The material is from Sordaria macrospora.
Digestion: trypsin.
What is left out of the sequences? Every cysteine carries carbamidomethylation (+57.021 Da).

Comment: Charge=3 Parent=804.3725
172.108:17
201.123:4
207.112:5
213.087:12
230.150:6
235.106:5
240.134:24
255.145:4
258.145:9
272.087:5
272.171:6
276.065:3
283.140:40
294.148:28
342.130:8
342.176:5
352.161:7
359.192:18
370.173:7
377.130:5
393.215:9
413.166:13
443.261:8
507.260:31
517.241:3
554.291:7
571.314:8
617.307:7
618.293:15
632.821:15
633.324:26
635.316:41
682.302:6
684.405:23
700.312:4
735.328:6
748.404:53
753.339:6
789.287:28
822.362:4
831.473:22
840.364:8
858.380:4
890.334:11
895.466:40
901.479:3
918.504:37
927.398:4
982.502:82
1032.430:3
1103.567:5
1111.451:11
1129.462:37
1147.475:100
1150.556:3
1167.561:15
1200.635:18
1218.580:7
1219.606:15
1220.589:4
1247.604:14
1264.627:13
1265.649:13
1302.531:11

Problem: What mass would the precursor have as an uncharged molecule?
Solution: 2410.096 Da, i.e. (m/z − 1.00728) × 3.

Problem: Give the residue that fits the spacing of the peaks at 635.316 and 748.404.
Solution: Gap of 113.088 observed, consistent with residue mass 113.084 for leucine or isoleucine (L/I).

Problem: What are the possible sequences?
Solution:
- EKTPDEASSSDPGQSFIQNVM[Oxidation]K, 99%

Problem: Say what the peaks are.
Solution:
* 294.148 = y2
* 393.215 = y3
* 507.260 = y4
* 635.316 = y5
* 748.404 = y6
* 895.466 = y7
* 982.502 = y8
* 1167.561 = y10
* 1264.627 = y11
* 632.821 = y11 2+
* 258.145 = b2
* 359.192 = b3
* 700.312 = b6
* 858.380 = b8
* 1032.430 = b10
* 1147.475 = b11
* 443.261 = y4-CH4SO
* 618.293 = y5-NH3
* 684.405 = y6-CH4SO
* 831.473 = y7-CH4SO
* 918.504 = y8-CH4SO
* 1150.556 = y10-NH3
* 1200.635 = y11-CH4SO
* 1247.604 = y11-NH3
* 240.134 = b2-H2O
* 682.302 = b6-H2O
* 753.339 = b7-H2O
* 840.364 = b8-H2O
* 927.398 = b9-H2O
* 1129.462 = b11-H2O
* 230.150 = a2
* 207.112 = int(SF-CO)
* 213.087 = int(PD)
* 235.106 = int(SF)
* 283.140 = int(PGQ)
* 342.130 = int(PDE)
* 342.176 = int(QNV)
* 370.173 = int(PGQS)
* 377.130 = int(SSSD)
* 413.166 = int(PDEA)
* 517.241 = int(PGQSF)

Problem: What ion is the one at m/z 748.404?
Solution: m/z 748.404 = y6; the last 6 residues (IQNVMK), charge 1+.

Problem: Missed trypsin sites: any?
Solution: 1 skipped, after K2.

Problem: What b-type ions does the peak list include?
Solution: b2, b3, b6, b8, b10 and b11.